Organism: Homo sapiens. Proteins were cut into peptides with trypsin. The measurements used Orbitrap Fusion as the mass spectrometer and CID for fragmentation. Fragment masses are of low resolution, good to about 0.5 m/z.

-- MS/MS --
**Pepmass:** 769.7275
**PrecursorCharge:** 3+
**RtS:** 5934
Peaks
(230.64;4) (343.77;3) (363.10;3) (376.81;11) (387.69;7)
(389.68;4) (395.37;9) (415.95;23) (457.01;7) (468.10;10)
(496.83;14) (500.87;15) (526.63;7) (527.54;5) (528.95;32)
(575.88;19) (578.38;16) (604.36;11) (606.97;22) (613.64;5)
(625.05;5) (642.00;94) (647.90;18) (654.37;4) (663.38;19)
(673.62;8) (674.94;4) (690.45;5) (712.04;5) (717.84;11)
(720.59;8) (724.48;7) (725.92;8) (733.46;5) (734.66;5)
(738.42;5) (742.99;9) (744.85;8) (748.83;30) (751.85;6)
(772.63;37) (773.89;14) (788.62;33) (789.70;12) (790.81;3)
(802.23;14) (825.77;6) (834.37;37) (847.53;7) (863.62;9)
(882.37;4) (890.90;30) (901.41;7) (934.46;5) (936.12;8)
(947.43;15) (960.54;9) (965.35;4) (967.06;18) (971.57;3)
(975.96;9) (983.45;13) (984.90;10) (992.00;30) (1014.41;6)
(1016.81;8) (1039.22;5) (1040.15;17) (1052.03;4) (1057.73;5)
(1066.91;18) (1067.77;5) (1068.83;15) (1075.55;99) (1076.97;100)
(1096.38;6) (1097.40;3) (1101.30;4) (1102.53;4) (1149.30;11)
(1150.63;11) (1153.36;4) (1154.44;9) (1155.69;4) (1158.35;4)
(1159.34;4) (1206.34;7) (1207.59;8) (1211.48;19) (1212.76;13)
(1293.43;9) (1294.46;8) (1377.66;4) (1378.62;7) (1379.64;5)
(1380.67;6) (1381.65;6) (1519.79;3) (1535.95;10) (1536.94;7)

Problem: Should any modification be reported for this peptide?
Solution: Yes. Modification entry: a TMT 6/10/11-plex tag on the N-terminus and oxidation on M5.

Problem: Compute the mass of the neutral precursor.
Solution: From (m/z − 1.00728) × 3 we get 2306.161 Da.

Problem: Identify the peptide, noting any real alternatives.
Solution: [+229.1629]-LIANM[+15.9949]PESGPSYEFHLTR (0.99)

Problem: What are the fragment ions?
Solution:
| m/z | ion |
|---|---|
| 673.62 | y5 |
| 712.04 | y12++ |
| 788.62 | b5 |
| 789.70 | b5 isotope |
| 802.23 | y6 |
| 834.37 | y14++ |
| 890.90 | y15++ |
| 947.43 | y7-H2O |
| 965.35 | y7 |
| 983.45 | y17++ |
| 1014.41 | b7 |
| 1066.91 | b17++ |
| 1293.43 | y11 |
| 1294.46 | y11 isotope |
| 1519.79 | y13 |